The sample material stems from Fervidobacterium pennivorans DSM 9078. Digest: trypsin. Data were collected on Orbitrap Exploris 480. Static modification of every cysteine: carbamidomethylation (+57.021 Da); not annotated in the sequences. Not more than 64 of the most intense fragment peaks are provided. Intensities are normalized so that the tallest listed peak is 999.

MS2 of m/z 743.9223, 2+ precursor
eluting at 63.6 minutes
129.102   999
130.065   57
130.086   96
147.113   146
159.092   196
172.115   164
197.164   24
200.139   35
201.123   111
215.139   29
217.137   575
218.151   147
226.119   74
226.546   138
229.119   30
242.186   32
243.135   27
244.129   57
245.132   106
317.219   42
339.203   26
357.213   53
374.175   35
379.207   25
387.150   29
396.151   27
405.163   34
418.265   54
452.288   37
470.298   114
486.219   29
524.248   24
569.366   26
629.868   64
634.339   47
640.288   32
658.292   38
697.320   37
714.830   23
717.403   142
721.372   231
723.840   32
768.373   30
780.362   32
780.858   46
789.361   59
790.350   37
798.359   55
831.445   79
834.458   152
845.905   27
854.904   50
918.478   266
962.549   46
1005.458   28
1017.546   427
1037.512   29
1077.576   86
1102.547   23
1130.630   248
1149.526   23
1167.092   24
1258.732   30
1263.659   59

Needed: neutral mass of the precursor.
1485.830 Da, the result of (m/z minus 1.00728) times 2.

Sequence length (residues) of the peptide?
A total of 13 residues.

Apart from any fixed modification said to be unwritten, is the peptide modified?
Modifications to report: none.

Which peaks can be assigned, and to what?
y3 +GFR	379.207
y6 +PQL	717.403
y7 +N	831.445
y8 +S	918.478
y9 +V	1017.546
y10 +I	1130.630
y11 +K	1258.732
y11 2+	629.868
b2 +DI	229.119
b3 +K	357.213
b4 +I	470.298
b5 +V	569.366
b3-H2O	339.203
b4-H2O	452.288
a2	201.123

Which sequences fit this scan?
DIKIVSNPQLGFR
How sure: almost certain

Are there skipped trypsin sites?
1 (after K3).

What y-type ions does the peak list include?
y3, y6, y7, y8, y9, y10 and y11.